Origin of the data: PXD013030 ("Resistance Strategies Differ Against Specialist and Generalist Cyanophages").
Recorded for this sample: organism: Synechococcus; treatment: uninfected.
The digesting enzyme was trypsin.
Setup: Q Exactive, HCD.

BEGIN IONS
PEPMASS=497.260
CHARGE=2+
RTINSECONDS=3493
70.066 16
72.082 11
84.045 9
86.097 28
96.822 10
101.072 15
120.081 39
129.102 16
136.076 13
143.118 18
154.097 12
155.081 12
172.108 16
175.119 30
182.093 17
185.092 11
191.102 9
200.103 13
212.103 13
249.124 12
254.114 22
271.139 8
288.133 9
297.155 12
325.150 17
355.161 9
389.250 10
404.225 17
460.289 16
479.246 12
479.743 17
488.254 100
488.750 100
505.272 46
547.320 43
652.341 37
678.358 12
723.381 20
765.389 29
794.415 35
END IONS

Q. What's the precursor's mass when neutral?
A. Neutral mass: 992.505 Da; formula: (m/z − 1.00728) × 2.

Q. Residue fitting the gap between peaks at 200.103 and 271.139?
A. That is a gap of 71.036, so it matches alanine (A) (residue mass 71.037).

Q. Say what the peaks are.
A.
m/z 84.045: immonium Q-NH3
m/z 101.072: a(1)
m/z 120.081: immonium F
m/z 172.108: a(2)
m/z 175.119: y(1)
m/z 182.093: b(2)-H2O
m/z 200.103: b(2)
m/z 249.124: int. FT
m/z 254.114: b(3)-NH3
m/z 271.139: b(3)
m/z 325.150: b(4)-NH3
m/z 404.225: y(4)
m/z 488.254: prec-H2O²⁺
m/z 488.750: prec-NH3²⁺
m/z 505.272: y(5)
m/z 652.341: y(6)
m/z 723.381: y(7)
m/z 794.415: y(8)

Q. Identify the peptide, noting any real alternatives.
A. QAAAFTASAR
Confidence: confident
Also possible: none

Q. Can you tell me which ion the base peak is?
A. At m/z 488.750: prec-NH3²⁺, corresponding to the whole peptide after loss of ammonia.